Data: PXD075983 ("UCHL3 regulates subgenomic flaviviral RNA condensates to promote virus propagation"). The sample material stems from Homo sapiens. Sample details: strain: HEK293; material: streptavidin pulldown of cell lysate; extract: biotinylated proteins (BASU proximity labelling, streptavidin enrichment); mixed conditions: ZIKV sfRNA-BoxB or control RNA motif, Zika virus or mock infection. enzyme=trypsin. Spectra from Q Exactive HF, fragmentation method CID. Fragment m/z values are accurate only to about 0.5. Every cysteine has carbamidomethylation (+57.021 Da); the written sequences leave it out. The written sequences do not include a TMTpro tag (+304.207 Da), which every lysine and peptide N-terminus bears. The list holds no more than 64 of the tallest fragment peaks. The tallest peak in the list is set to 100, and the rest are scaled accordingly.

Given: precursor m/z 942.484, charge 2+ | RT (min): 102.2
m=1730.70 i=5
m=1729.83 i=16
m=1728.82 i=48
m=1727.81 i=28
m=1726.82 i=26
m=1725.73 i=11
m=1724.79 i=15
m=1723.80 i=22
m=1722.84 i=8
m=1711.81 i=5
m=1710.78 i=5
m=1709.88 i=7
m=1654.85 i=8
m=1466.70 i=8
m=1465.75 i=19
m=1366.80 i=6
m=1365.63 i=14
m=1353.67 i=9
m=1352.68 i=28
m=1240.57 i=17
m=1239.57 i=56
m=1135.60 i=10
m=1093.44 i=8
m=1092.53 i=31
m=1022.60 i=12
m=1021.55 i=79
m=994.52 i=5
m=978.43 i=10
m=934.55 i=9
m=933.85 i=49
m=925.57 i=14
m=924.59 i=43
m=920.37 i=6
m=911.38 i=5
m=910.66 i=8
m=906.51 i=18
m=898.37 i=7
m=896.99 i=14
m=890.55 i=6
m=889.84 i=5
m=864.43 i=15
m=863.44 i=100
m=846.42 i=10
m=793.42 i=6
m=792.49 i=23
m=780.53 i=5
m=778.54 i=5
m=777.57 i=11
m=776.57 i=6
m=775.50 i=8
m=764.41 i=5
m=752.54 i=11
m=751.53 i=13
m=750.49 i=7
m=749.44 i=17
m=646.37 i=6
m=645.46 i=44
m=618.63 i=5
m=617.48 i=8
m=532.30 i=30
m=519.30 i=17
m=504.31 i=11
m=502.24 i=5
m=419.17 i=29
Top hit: NLLFNDNTECLAR, confident
Mods: only the fixed ones
Chemical formula: C74[13C]7H131N21[15N]2O26S
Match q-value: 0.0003
Species: Homo sapiens
Order taken from the database: T8-E9, C10-A12
Ion assignments:
419.17	b1+
502.24	y4-NH3+
504.31	a2+
519.30	y4+
532.30	b2+
617.48	a3+
645.46	b3+
646.37	b3+ M+1
749.44	y6+
750.49	y6+ M+1
764.41	a4+
775.50	b4-NH3+
792.49	b4+
793.42	b4+ M+1
846.42	y7-NH3+
863.44	y7+
864.43	y7+ M+1
906.51	b5+
933.85	p-H2O++
978.43	y8+
1021.55	b6+
1022.60	b6+ M+1
1092.53	y9+
1093.44	y9+ M+1
1135.60	b7+
1239.57	y10+
1240.57	y10+ M+1
1352.68	y11+
1353.67	y11+ M+1
1365.63	b9+
1366.80	b9+ M+1
1465.75	y12+
1466.70	y12+ M+1
1709.88	b12+
1710.78	b12+ M+1